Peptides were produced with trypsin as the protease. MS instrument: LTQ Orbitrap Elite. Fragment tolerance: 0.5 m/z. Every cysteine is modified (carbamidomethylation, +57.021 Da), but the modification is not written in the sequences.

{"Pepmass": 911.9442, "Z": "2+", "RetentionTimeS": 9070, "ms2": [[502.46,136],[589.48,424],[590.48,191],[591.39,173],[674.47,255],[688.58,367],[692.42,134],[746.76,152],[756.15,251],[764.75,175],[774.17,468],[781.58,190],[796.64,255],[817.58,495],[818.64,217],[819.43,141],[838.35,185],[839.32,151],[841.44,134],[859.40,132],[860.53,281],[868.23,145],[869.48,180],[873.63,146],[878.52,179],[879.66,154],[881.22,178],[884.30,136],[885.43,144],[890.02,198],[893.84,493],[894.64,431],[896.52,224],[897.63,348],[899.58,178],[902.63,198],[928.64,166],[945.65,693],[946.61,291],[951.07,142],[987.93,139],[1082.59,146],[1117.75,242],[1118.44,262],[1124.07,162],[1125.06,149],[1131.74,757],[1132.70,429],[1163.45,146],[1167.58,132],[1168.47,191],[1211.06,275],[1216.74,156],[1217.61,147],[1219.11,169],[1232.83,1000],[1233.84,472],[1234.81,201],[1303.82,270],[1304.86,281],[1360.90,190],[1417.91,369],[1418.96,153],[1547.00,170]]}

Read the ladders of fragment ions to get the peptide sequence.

Given a precursor m/z of 911.9442 and a charge of 2+, the neutral mass equals 1821.874 Da.

y ladder, read from the C-terminal end, beginning with water plus a proton (19.018):
y? 502.46: +483.44 = a stretch that the mass alone does not identify
y? 589.48: +87.02 = S
y? 688.58: +99.10 = V
y? 817.58: +129.00 = E
y? 945.65: +128.07 = K/Q
y? 1131.74: +186.09 = W
y? 1232.83: +101.09 = T
y? 1303.82: +70.99 = A
y? 1360.90: +57.08 = G
y? 1417.91: +57.01 = G
y? 1547.00: +129.09 = E
Subtract the last y ion from the whole peptide (MH+): 275.88 = possibly E + F, or E + M(+15.99), or L/I + Y

The b ions, taken from the N-terminus, build up from a proton (1.007):
b? 591.39: +590.38 = a stretch that the mass alone does not identify
b? 692.42: +101.03 = T
b? 878.52: +186.10 = W

Together the steps give <275.88>EGGATW(K/Q)EVS<483.44>, with each open stretch written as its mass.

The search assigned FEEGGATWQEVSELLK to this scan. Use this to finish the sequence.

275.88 Da is FE, whose residues add up to 276.111.
483.44 Da is ELLK, whose residues add up to 483.306.
Calculated mass 1821.878 Da; observed 1821.874 Da.

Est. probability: 99%
Assignments: y4 at 502.46, y5 at 589.48, y5 isotope at 590.48, b6 at 591.39, b7-H2O at 674.47, y6 at 688.58, b7 at 692.42, y14++ at 774.17, y7 at 817.58, y7 isotope at 818.64, b8-H2O at 860.53, b8 at 878.52, y8-NH3 at 928.64, y8 at 945.65, y8 isotope at 946.61, y9 at 1131.74, y9 isotope at 1132.70, b11-H2O at 1216.74, y10 at 1232.83, y10 isotope at 1233.84, y11 at 1303.82, y12 at 1360.90, y13 at 1417.91, y13 isotope at 1418.96, y14 at 1547.00